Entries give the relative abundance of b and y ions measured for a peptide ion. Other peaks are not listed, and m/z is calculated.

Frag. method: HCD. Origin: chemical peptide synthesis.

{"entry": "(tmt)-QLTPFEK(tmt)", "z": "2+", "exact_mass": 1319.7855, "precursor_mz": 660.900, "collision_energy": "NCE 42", "msms": [[358.229, 100, "b1"], [376.276, 36, "y1"], [471.313, 50, "b2"], [505.318, 18, "y2"], [572.361, 37, "b3"], [652.387, 12, "y3"], [749.440, 65, "y4"], [816.482, 4, "b5"], [850.487, 12, "y5"], [945.524, 3, "b6"], [963.571, 8, "y6"]]}

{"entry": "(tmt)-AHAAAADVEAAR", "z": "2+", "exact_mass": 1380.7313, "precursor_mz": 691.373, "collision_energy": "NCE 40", "msms": [[175.119, 47, "y1"], [246.156, 6, "y2"], [301.207, 58, "b1"], [317.193, 39, "y3"], [361.711, 9, "b6^2"], [419.224, 83, "b7^2"], [438.266, 46, "b2"], [446.236, 6, "y4"], [468.759, 8, "b8^2"], [509.303, 30, "b3"], [533.280, 10, "b9^2"], [541.273, 8, "y11^2"], [545.304, 100, "y5"], [568.799, 3, "b10^2"], [580.340, 24, "b4"], [651.378, 17, "b5"], [660.331, 7, "y6"], [722.415, 8, "b6"], [731.368, 10, "y7"], [802.405, 16, "y8"], [837.442, 40, "b7"], [873.442, 36, "y9"], [936.510, 6, "b8"], [944.480, 38, "y10"], [1065.553, 8, "b9"], [1081.538, 26, "y11"], [1136.590, 3, "b10"]]}

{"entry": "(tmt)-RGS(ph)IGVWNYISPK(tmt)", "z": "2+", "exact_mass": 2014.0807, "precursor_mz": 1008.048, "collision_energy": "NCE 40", "msms": [[376.276, 51, "y1"], [386.271, 18, "b1"], [443.293, 6, "b2"], [473.328, 100, "y2"], [560.361, 41, "y3"], [590.297, 3, "b8^2"], [673.445, 10, "y4"], [836.508, 6, "y5"], [950.551, 26, "y6"], [1136.630, 5, "y7"]]}

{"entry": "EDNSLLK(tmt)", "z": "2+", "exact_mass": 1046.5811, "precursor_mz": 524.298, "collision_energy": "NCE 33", "msms": [[245.077, 7, "b2"], [359.120, 4, "b3"], [376.276, 65, "y1"], [446.152, 5, "b4"], [489.360, 100, "y2"], [559.236, 2, "b5"], [602.444, 21, "y3"], [689.476, 10, "y4"], [803.519, 3, "y5"]]}

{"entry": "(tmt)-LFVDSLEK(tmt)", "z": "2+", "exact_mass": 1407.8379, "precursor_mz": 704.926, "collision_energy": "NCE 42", "msms": [[343.254, 100, "b1"], [376.276, 63, "y1"], [490.323, 63, "b2"], [505.318, 28, "y2"], [589.391, 18, "b3"], [618.402, 12, "y3"], [704.418, 60, "b4"], [705.434, 88, "y4"], [791.450, 20, "b5"], [820.461, 19, "y5"], [904.534, 7, "b6"], [919.530, 11, "y6"], [1033.577, 8, "b7"], [1066.598, 14, "y7"]]}

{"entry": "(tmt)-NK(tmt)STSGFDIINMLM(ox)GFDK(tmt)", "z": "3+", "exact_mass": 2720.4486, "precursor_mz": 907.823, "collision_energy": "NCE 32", "msms": [[376.276, 23, "y1"], [394.755, 1, "b3^2"], [421.718, 3, "y5^2"], [478.260, 3, "y6^2"], [488.795, 2, "b5^2"], [491.303, 14, "y2"], [517.306, 3, "b6^2"], [590.840, 5, "b7^2"], [600.801, 1, "y8^2"], [638.371, 9, "y3"], [648.353, 100, "b8^2"], [695.393, 40, "y4"], [704.895, 58, "b9^2"], [761.438, 39, "b10^2"], [818.459, 81, "b11^2"], [842.428, 20, "y5"], [883.979, 29, "b12^2"], [889.551, 1, "b4"], [940.521, 17, "b13^2"], [955.512, 9, "y6"], [1014.039, 3, "b14^2"], [1042.550, 1, "b15^2"], [1086.552, 4, "y7"], [1116.084, 1, "b16^2"], [1180.673, 1, "b7"], [1200.595, 7, "y8"], [1295.700, 6, "b8"], [1313.679, 2, "y9"], [1408.784, 3, "b9"], [1521.868, 2, "b10"], [1635.911, 1, "b11"]]}

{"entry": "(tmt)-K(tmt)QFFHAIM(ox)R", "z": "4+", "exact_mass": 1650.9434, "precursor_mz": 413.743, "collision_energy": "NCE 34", "msms": [[175.119, 9, "y1"], [294.218, 5, "b1^2"], [322.154, 4, "y2"], [358.247, 37, "b2^2"], [382.899, 23, "b5^3"], [406.578, 9, "b6^3"], [431.781, 83, "b3^2"], [435.238, 5, "y3"], [444.273, 3, "b7^3"], [505.315, 100, "b4^2"], [506.276, 7, "y4"], [573.845, 18, "b5^2"], [609.363, 4, "b6^2"], [643.334, 2, "y5"]]}

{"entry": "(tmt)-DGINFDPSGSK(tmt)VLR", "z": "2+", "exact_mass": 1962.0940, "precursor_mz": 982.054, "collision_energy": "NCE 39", "msms": [[175.119, 17, "y1"], [288.203, 4, "y2"], [345.197, 30, "b1"], [387.271, 2, "y3"], [402.219, 31, "b2"], [488.311, 4, "y7^2"], [515.303, 18, "b3"], [536.837, 32, "y8^2"], [629.346, 20, "b4"], [724.907, 1, "y11^2"], [744.529, 2, "y4"], [776.414, 6, "b5"], [788.922, 3, "b11^2"], [809.959, 5, "y13^2"], [838.456, 2, "b12^2"], [888.583, 4, "y6"], [891.441, 51, "b6"], [894.998, 1, "b13^2"], [975.615, 2, "y7"], [1072.668, 100, "y8"], [1187.695, 2, "y9"], [1334.763, 2, "y10"], [1448.806, 2, "y11"], [1618.911, 2, "y13"]]}

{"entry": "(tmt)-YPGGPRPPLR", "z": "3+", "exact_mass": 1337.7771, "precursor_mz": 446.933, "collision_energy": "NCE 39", "msms": [[175.119, 100, "y1"], [241.658, 15, "y4^2"], [288.203, 3, "y2"], [368.235, 10, "y6^2"], [385.256, 26, "y3"], [393.234, 93, "b1"], [396.746, 3, "y7^2"], [425.256, 3, "y8^2"], [429.245, 71, "b6^2"], [473.783, 62, "y9^2"], [477.772, 17, "b7^2"], [482.309, 99, "y4"], [490.286, 3, "b2"], [526.298, 5, "b8^2"], [547.308, 27, "b3"], [582.840, 14, "b9^2"], [604.329, 45, "b4"], [701.382, 1, "b5"], [857.483, 1, "b6"], [946.558, 3, "y9"]]}

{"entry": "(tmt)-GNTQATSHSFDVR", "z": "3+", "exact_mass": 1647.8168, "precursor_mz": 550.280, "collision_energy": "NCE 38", "msms": [[175.119, 12, "y1"], [274.187, 100, "y2"], [287.192, 2, "b1"], [380.690, 7, "y6^2"], [389.214, 2, "y3"], [401.235, 8, "b2"], [424.206, 2, "y7^2"], [474.730, 2, "y8^2"], [502.282, 12, "b3"], [513.762, 6, "b8^2"], [536.283, 5, "y4"], [557.278, 6, "b9^2"], [623.315, 23, "y5"], [630.341, 21, "b4"], [681.823, 2, "y12^2"], [688.326, 19, "b11^2"], [701.378, 17, "b5"], [760.374, 12, "y6"], [802.426, 11, "b6"], [847.406, 12, "y7"], [889.458, 12, "b7"], [948.453, 7, "y8"], [1019.490, 4, "y9"]]}

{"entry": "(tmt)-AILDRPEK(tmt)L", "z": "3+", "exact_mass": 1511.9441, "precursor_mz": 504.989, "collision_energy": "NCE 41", "msms": [[132.102, 2, "y1"], [301.207, 56, "b1"], [358.231, 12, "y4^2"], [399.755, 32, "b5^2"], [414.291, 85, "b2"], [436.282, 59, "y5^2"], [448.282, 2, "b6^2"], [489.360, 49, "y2"], [493.795, 5, "y6^2"], [512.803, 14, "b7^2"], [527.375, 46, "b3"], [550.337, 14, "y7^2"], [606.879, 17, "y8^2"], [618.402, 29, "y3"], [642.402, 100, "b4"], [715.455, 98, "y4"], [986.583, 2, "y6"], [1024.599, 4, "b7"]]}

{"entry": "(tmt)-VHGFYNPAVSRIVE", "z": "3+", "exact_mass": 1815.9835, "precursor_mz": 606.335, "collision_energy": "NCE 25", "msms": [[148.060, 7, "y1"], [233.652, 1, "b2^2"], [247.129, 5, "y2"], [262.163, 6, "b3^2"], [329.239, 1, "b1"], [335.697, 18, "b4^2"], [417.229, 25, "b5^2"], [435.756, 53, "y8^2"], [466.298, 5, "b2"], [474.250, 100, "b6^2"], [492.777, 7, "y9^2"], [516.314, 3, "y4"], [522.777, 19, "b7^2"], [523.319, 5, "b3"], [558.295, 19, "b8^2"], [603.346, 17, "y5"], [607.830, 5, "b9^2"], [670.387, 18, "b4"], [702.414, 27, "y6"], [729.396, 4, "b11^2"], [773.452, 13, "y7"], [785.938, 5, "b12^2"], [833.451, 11, "b5"], [835.472, 6, "b13^2"], [870.504, 52, "y8"], [947.494, 20, "b6"], [984.547, 7, "y9"], [1147.611, 1, "y10"]]}

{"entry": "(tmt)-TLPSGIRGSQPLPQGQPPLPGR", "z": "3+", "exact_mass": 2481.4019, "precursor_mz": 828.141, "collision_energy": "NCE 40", "msms": [[175.119, 31, "y1"], [232.140, 4, "y2"], [270.169, 3, "y5^2"], [318.695, 5, "y6^2"], [329.193, 43, "y3"], [331.218, 61, "b1"], [442.277, 4, "y4"], [444.302, 45, "b2"], [477.800, 9, "b7^2"], [506.311, 1, "b8^2"], [523.791, 5, "y10^2"], [539.330, 16, "y5"], [549.827, 4, "b9^2"], [613.856, 33, "b10^2"], [628.387, 9, "b4"], [636.383, 76, "y6"], [662.383, 21, "b11^2"], [685.408, 27, "b5"], [718.925, 49, "b12^2"], [736.404, 1, "y14^2"], [764.441, 8, "y7"], [798.492, 17, "b6"], [821.463, 25, "y8"], [831.480, 9, "b14^2"], [842.966, 3, "y16^2"], [859.991, 19, "b15^2"], [924.020, 31, "b16^2"], [928.018, 4, "y18^2"], [949.521, 12, "y9"], [971.534, 4, "y19^2"], [972.547, 3, "b17^2"], [1020.061, 51, "y20^2"], [1021.073, 12, "b18^2"], [1046.574, 100, "y10"], [1076.603, 19, "y21^2"], [1077.615, 5, "b19^2"], [1098.647, 5, "b9"], [1154.652, 13, "b21^2"], [1159.658, 7, "y11"], [1226.705, 8, "b10"], [1256.711, 45, "y12"], [1384.770, 5, "y13"], [1436.842, 7, "b12"], [1471.802, 3, "y14"], [1528.823, 15, "y15"], [1718.975, 1, "b15"]]}

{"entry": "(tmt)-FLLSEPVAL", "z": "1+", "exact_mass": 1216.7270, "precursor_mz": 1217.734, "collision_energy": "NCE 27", "msms": [[377.239, 8, "b1"], [399.260, 6, "y4"], [490.323, 16, "b2"], [603.407, 29, "b3"], [690.439, 19, "b4"], [819.481, 100, "b5"], [841.503, 1, "y8"], [916.534, 6, "b6"], [1015.603, 19, "b7"], [1086.640, 20, "b8"]]}